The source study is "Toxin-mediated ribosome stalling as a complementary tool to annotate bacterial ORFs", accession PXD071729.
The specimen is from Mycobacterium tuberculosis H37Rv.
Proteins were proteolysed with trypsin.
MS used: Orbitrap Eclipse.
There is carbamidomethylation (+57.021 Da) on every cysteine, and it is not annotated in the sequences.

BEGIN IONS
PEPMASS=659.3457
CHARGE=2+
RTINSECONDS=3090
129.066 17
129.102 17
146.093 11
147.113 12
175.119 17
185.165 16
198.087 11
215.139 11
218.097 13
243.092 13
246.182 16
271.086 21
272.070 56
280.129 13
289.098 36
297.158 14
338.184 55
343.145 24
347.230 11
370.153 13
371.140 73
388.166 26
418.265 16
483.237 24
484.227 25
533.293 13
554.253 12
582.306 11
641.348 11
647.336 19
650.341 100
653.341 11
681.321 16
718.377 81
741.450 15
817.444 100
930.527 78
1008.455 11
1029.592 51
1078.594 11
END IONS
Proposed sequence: QCVIVANDATVK
How sure: firm
Mods: only the fixed ones
Formula: C55H96N16O19S
Theoretical neutral mass: 1316.6758 Da
Precursor error: +0.8 ppm
Backbone bonds with an ion: 10 of 11
Protein's organism: Mycobacterium tuberculosis
Interpreted peaks: y(1)-H2O = 129.102 | y(1) = 147.113 | y(2) = 246.182 | b(2)-H2O = 271.086 | b(2)-NH3 = 272.070 | b(2) = 289.098 | y(3) = 347.230 | b(3)-H2O = 370.153 | b(3)-NH3 = 371.140 | b(3) = 388.166 | y(4) = 418.265 | b(4)-H2O = 483.237 | b(4)-NH3 = 484.227 | y(5) = 533.293 | b(5)-H2O = 582.306 | y(6) = 647.336 | precursor-H2O++ = 650.341 | b(6)-H2O = 653.341 | y(7) = 718.377 | y(8) = 817.444 | y(9) = 930.527 | y(10) = 1029.592